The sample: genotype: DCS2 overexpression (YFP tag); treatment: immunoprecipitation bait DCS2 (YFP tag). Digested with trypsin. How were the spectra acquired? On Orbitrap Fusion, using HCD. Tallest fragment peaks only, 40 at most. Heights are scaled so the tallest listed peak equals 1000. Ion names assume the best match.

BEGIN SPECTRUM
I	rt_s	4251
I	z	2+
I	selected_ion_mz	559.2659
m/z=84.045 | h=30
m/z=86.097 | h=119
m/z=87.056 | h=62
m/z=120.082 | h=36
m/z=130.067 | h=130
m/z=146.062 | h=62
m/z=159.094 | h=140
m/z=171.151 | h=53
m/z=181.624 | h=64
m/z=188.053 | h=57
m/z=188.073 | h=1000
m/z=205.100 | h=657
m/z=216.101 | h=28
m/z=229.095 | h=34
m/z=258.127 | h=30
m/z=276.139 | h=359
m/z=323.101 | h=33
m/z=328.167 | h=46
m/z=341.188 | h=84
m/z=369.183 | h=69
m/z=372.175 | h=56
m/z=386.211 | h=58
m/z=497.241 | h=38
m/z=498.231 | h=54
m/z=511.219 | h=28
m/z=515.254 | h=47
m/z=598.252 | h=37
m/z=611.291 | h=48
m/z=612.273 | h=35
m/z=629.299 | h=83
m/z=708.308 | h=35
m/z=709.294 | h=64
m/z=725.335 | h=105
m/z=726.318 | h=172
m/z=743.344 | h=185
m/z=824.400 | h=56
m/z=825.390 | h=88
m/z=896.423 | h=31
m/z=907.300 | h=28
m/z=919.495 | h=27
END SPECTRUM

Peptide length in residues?
Length: 10 residues.

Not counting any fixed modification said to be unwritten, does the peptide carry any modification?
No, none to report.

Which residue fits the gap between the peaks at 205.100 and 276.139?
Between the peaks lies a gap of 71.039, matching alanine (A), for which the residue mass is 71.037.

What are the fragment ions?
205.100 is y1, 276.139 is y2, 216.101 is b2, 386.211 is b4, 515.254 is b5, 629.299 is b6, 743.344 is b7, 258.127 is y2-H2O, 369.183 is b4-NH3, 497.241 is b5-H2O, 498.231 is b5-NH3, 611.291 is b6-H2O, 612.273 is b6-NH3, 725.335 is b7-H2O, 726.318 is b7-NH3, 824.400 is b8-H2O, 825.390 is b8-NH3, 896.423 is b9-NH3, 229.095 is int(NN), 328.167 is int(NNV), 84.045 is imm(E-H2O), 86.097 is imm(L/I), 87.056 is imm(N), 159.094 is imm(W)

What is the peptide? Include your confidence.
QSGLENNVAW (prob. 0.99)

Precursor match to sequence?
The m/z should be 559.2673 in theory, so the error is -2.4 ppm.

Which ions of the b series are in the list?
b2, b4, b5, b6 and b7.

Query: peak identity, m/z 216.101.
m/z 216.101 is due to b2, that is, the first 2 residues (QS), charge 1+.

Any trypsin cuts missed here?
None.